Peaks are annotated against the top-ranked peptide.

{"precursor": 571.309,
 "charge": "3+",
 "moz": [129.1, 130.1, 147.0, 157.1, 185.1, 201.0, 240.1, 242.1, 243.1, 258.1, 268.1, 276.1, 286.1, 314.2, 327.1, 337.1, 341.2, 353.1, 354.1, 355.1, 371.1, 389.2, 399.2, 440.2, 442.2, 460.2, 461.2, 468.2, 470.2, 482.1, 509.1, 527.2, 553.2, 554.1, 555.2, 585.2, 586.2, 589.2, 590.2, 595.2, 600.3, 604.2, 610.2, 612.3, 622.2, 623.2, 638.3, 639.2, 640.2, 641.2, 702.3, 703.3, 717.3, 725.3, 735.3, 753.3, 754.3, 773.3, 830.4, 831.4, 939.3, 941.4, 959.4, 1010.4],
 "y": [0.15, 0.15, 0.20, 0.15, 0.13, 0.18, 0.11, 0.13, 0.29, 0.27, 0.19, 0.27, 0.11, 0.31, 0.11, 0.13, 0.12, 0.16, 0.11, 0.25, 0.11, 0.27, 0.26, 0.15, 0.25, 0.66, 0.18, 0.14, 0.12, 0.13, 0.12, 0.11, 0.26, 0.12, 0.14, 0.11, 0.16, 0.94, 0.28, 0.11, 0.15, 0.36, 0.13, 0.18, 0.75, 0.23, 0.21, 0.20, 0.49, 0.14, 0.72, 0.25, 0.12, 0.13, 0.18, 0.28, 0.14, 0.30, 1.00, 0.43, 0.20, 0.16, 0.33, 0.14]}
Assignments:
147.0: y1 +K
276.1: y2 +E
389.2: y3 +L
460.2: y4 +A
589.2: y5 +E
702.3: y6 +L
773.3: y7 +A
830.4: y8 +G
959.4: y9 +E
399.2: b4
553.2: b6 +PG
640.2: b7 +S
753.3: b8 +L
939.3: b10 +EG
470.2: b10²⁺
1010.4: b11 +A
129.1: y1-H2O
258.1: y2-H2O
622.2: b7-H2O
735.3: b8-H2O
468.2: a5
612.3: a7
371.1: y3-H2O or a4
442.2: y4-H2O or b9²⁺
461.2: y4 13C
554.1: b6 13C
590.2: y5 13C
623.2: b7-H2O 13C
641.2: b7 13C
703.3: y6 13C
754.3: b8 13C
831.4: y8 13C
Candidate sequences:
- IPSTPGSLEGALEALEK (98%)
Theoretical neutral mass: 1710.9040 Da
Cleavages seen: 12 of 16
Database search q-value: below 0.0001
Source protein: Glutamine synthetase (Tery_3834, Q10XZ7)
Location: 411-427
Measured neutral mass: 1710.905 Da
Order taken from the database: I1-T4, P5-G6

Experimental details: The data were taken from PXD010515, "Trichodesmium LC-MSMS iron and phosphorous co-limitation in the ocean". Species: Trichodesmium erythraeum IMS101. Sample details: strain: IMS101. The proteins underwent trypsin digestion. Spectrometer: Orbitrap Fusion. MS2 resolution: low (0.5 m/z tolerance).